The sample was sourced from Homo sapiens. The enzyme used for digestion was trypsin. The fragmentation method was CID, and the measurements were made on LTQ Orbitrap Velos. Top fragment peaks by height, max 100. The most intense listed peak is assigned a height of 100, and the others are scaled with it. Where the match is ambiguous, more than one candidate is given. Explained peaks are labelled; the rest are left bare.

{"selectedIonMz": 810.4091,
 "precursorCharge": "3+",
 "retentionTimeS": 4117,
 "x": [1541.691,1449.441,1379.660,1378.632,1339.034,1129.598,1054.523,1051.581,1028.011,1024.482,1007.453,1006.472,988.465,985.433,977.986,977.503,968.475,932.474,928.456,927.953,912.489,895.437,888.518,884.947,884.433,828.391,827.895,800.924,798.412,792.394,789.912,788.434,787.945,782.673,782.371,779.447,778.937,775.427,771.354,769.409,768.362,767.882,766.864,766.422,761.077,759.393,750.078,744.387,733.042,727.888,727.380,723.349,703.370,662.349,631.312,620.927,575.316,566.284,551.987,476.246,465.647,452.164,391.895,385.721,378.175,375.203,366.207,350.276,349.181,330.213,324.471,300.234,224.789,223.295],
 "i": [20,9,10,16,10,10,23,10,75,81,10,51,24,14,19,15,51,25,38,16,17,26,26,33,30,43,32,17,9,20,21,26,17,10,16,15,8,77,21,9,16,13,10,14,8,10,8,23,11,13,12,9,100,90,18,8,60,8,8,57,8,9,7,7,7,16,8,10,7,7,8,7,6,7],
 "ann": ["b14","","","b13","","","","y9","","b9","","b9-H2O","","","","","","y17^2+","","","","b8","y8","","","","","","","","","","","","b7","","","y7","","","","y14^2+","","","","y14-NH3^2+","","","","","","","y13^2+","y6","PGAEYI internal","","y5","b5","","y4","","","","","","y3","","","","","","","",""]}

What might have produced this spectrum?
1) TSYTLTDLEPGAEYIISVTAER [0.99]

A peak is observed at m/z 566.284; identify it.
The signal at m/z 566.284 is annotated b5: the first 5 residues (TSYTL), charge 1+.